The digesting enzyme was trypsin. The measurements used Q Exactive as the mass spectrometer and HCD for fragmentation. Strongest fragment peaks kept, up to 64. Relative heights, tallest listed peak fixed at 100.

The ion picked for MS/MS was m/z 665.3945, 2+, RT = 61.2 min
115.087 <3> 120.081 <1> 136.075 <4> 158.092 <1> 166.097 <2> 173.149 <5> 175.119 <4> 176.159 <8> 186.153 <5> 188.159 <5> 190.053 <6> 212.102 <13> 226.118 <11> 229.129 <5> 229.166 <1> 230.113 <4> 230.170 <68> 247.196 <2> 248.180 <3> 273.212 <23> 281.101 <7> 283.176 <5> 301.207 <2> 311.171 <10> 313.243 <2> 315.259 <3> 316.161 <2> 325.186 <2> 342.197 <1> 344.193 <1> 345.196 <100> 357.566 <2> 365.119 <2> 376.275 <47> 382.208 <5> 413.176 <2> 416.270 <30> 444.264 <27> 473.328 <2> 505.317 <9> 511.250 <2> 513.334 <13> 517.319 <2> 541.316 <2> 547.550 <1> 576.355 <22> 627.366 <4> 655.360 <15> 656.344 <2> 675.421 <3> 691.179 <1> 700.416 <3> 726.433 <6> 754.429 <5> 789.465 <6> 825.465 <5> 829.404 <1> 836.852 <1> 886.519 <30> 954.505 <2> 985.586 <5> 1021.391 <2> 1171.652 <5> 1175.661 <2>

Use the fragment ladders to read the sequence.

The precursor at m/z 665.3945, charge 2+, has a neutral mass of 1328.774 Da.

The y ions, taken from the C-terminus, build up from water plus a proton (19.018):
y1 376.275: +357.257 = K(+229.16)
y2 505.317: +129.042 = E
y3 576.355: +71.038 = A
y4 675.421: +99.066 = V
y5 789.465: +114.044 = N
y6 886.519: +97.054 = P
y7 985.586: +99.067 = V
Between the last y ion and the whole peptide (MH+): 344.20 = D with the terminal +229.16

b-ion series, N-terminus onward, starting at 1.007 (a proton):
b1 345.196: +344.189 = D with the terminal +229.16
b2 444.264: +99.068 = V
b3 541.316: +97.052 = P
b4 655.360: +114.044 = N
b5 754.429: +99.069 = V
b6 825.465: +71.036 = A
b7 954.505: +129.040 = E
Last b ion to MH+ minus water: 357.27 = K(+229.16)

(+229.16)-DVPNVAEK(+229.16) matches; calculated mass 1328.771 Da.

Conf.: very strong, 99%
Labelled peaks:
* 212.102 = internal PN
* 230.170 = intact tag
* 311.171 = internal VPN
* 345.196 = b_1
* 376.275 = y_1
* 382.208 = internal PNVA
* 416.270 = a_2
* 444.264 = b_2
* 505.317 = y_2
* 511.250 = internal PNVAE
* 541.316 = b_3
* 576.355 = y_3
* 627.366 = a_4
* 655.360 = b_4
* 675.421 = y_4
* 726.433 = a_5
* 754.429 = b_5
* 789.465 = y_5
* 825.465 = b_6
* 886.519 = y_6
* 954.505 = b_7
* 985.586 = y_7